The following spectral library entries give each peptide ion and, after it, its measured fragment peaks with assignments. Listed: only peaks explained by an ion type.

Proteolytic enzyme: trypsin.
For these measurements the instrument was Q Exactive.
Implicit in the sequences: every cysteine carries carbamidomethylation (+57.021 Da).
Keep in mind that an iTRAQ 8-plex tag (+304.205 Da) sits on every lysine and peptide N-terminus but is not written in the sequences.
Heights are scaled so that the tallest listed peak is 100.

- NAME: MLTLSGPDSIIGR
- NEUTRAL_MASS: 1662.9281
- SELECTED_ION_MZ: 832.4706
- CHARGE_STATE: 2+
mz, Int., label
158.091, 8, y1-NH3
175.119, 26, y1
232.141, 9, y2
328.201, 11, y3-NH3
408.254, 20, a1
436.248, 98, b1
521.337, 7, a2
545.340, 100, y5
549.333, 24, b2
643.328, 6, y6-NH3
650.380, 20, b3
735.467, 6, a4
763.460, 7, b4
814.438, 29, y8
901.475, 42, y9
1014.548, 20, y10
1115.611, 38, y11
1228.687, 48, y12
Est. probability: 99%

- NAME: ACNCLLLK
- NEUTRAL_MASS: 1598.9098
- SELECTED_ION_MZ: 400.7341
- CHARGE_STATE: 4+
mz, Int., label
133.043, 59, imm. C(cam)
282.703, 5, y2++
305.209, 22, intact tag
348.252, 5, a1
376.246, 94, b1
435.112, 7, int(CNC)
451.314, 100, y1
508.281, 6, a2
536.276, 21, b2
564.398, 44, y2
650.321, 19, b3
677.483, 8, y3
782.348, 5, a4
810.348, 11, b4
Est. probability: 99%

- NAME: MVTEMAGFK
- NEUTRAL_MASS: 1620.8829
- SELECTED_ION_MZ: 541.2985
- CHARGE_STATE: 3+
mz, Int., label
102.055, 31, imm. E
104.053, 58, imm. M
201.123, 5, int(VT)
213.086, 12, int(TE-H2O)
231.098, 6, int(TE)
299.693, 5, y2++
305.208, 31, intact tag
408.250, 12, a1
436.248, 81, b1
451.313, 100, y1
535.317, 39, b2
598.381, 19, y2
618.353, 36, b3-H2O
636.359, 17, b3
655.403, 41, y3
726.441, 21, y4
747.391, 13, b4-H2O
765.406, 78, b4
896.445, 19, b5
Est. probability: 99%

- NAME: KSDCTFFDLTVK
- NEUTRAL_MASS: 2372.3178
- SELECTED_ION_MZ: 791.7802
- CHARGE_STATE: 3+
mz, Int., label
305.208, 33, intact tag
369.259, 24, b1++
451.314, 100, y1
470.285, 76, b3++
550.302, 10, b4++
550.384, 35, y2
591.818, 13, b5-H2O++
600.824, 30, b5++
651.429, 29, y3
674.361, 31, b6++
747.896, 14, b7++
764.515, 11, y4
805.405, 69, b8++
1026.604, 10, y6
Est. probability: 99%

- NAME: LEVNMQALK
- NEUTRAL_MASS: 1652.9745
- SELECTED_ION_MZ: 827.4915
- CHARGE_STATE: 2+
mz, Int., label
104.053, 10, imm. M
305.207, 15, intact tag
390.298, 11, a1
418.293, 100, b1
451.315, 93, y1
519.337, 16, a2
547.333, 99, b2
564.397, 30, y2
618.410, 10, a3
635.433, 29, y3
646.405, 51, b3
746.458, 10, y4-NH3
760.446, 54, b4
891.481, 37, b5
1008.566, 11, y6
1019.535, 49, b6
1090.581, 32, b7
1107.631, 11, y7
1203.666, 12, b8
1236.674, 14, y8
Est. probability: 99%

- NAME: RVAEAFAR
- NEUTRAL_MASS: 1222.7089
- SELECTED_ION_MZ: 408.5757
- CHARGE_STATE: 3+
mz, Int., label
102.055, 29, imm. E
112.087, 31, imm. R-NH3
158.092, 22, y1-NH3
175.119, 100, y1
229.128, 8, y2-NH3
231.158, 25, b1++
305.209, 28, intact tag
380.732, 42, b4++
393.221, 9, y3
416.251, 32, b5++
464.260, 26, y4
489.784, 11, b6++
593.306, 13, y5
664.337, 22, y6
760.457, 11, b4
763.411, 11, y7
831.486, 9, b5
Est. probability: 99%